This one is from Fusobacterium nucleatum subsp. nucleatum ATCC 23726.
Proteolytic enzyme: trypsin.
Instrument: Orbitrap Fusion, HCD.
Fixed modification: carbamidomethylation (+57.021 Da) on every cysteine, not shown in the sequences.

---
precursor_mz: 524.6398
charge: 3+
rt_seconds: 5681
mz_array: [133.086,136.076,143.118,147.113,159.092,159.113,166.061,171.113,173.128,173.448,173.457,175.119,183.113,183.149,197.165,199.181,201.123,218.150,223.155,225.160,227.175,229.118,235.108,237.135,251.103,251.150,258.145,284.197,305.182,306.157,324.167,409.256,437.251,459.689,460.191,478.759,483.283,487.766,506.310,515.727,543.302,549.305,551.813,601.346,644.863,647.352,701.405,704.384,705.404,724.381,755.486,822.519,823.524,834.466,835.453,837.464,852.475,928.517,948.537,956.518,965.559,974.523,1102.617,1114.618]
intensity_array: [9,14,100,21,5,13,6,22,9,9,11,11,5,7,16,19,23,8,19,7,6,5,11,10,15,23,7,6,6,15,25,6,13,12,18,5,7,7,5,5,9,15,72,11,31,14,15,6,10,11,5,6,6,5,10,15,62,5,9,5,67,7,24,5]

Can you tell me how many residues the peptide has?
14 residues long.

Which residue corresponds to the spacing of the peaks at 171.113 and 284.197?
The step is 113.084; leucine or isoleucine (L/I) has residue mass 113.084 and matches it.

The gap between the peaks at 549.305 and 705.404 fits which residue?
The distance between the peaks is 156.099, which fits the residue mass of arginine (R), 156.101.

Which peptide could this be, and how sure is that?
* GLISVHLFRPFSAK: 0.99

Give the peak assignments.
143.118 is a2, 551.813 is y9++, 965.559 is y8, 852.475 is y7, 644.863 is y11++, 324.167 is internal SVH, 1102.617 is y9, 251.150 is internal HL, 201.123 is y2-NH3, 171.113 is b2, 147.113 is y1, 199.181 is internal LI-CO, 223.155 is internal HL-CO, 306.157 is internal SVH-H2O, 549.305 is y5, 701.405 is y12++, 437.251 is internal ISVH, 601.346 is y10++, 235.108 is internal FS, 705.404 is y6, 835.453 is y7-NH3, 237.135 is internal VH, 543.302 is y9-NH3++, 948.537 is y8-NH3, 218.150 is y2, 483.283 is y8++, 227.175 is internal LI, 284.197 is b3, 305.182 is y3, 834.466 is y7-H2O

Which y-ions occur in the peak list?
y1, y2, y3, y5, y6, y7, y8, y9, y10, y11 and y12.

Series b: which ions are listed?
b2 and b3.

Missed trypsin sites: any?
None present.